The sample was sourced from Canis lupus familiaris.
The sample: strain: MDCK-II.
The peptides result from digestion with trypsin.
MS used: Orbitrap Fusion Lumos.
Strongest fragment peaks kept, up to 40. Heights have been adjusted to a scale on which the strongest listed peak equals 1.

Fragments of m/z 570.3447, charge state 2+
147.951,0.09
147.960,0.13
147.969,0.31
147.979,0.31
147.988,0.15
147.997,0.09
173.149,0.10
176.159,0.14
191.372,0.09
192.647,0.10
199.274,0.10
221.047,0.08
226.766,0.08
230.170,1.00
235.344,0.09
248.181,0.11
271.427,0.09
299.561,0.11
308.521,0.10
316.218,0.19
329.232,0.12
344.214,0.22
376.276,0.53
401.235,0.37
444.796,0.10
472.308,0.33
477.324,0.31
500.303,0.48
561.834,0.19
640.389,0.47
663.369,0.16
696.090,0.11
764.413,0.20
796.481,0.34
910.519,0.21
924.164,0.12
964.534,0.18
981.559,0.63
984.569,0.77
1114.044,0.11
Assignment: (+229.16)-GGVGYTK(+229.16) (about even) or (+229.16)-GGGVYTK(+229.16) (less likely)
Ion assignments, assuming the first: 230.170 (whole tag), 316.218 (a2), 344.214 (b2), 376.276 (y1), 472.308 (a4), 477.324 (y2), 500.303 (b4), 561.834 (prec-NH3^2), 640.389 (y3), 663.369 (b5), 764.413 (b6), 796.481 (y5)